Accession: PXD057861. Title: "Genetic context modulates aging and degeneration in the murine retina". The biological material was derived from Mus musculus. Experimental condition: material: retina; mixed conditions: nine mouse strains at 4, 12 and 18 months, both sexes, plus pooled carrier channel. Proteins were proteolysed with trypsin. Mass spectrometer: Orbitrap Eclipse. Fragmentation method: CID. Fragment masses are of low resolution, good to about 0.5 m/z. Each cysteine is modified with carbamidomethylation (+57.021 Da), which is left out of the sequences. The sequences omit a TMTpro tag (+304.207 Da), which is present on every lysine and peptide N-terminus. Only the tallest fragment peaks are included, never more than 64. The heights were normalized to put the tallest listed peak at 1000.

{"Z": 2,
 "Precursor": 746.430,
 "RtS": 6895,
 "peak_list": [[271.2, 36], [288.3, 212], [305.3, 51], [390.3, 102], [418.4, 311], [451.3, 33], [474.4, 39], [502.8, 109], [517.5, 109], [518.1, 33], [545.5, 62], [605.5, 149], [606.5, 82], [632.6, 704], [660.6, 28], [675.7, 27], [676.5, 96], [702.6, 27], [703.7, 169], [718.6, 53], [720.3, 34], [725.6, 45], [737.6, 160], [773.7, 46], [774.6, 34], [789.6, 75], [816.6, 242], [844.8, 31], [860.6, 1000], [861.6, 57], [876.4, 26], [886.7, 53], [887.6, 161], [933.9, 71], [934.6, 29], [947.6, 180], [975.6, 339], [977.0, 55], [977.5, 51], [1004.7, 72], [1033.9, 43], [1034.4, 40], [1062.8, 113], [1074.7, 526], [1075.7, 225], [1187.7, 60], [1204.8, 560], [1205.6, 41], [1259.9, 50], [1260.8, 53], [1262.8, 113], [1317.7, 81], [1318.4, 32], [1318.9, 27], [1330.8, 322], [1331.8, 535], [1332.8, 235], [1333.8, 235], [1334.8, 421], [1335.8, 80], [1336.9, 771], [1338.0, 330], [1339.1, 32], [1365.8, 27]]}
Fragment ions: 288.3 y2+ +IR, 545.5 y5+ +GAE, 676.5 y6+ +M, 789.6 y7+ +L, 860.6 y8+ +A, 975.6 y9+ +D, 1074.7 y10+ +V, 418.4 b1+ +L, 517.5 b2+ +V, 632.6 b3+ +D, 703.7 b4+ +A, 816.6 b5+ +L, 947.6 b6+ +M, 1004.7 b7+ +G, 1204.8 b9+ +AE, 271.2 y2-NH3+, 1187.7 b9-NH3+, 390.3 a1+, 737.6 p-H2O++, 861.6 y8+ M+1, 1205.6 b9+ M+1
Plausible peptides:
- LVDALMGAEIR | 99%
Modifications: only the fixed ones | Elemental formula: C59[13C]7H115N15[15N]2O19S | Cleavages seen: 8 of 10 | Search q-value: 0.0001 | Protein match: Protein deacetylase HDAC6 (Hdac6, Q9Z2V5) | Location: 193-203 | Organism: Mus musculus | Measured neutral mass: 1490.845 Da | Order not shown by the fragments: A8-E9, I10-R11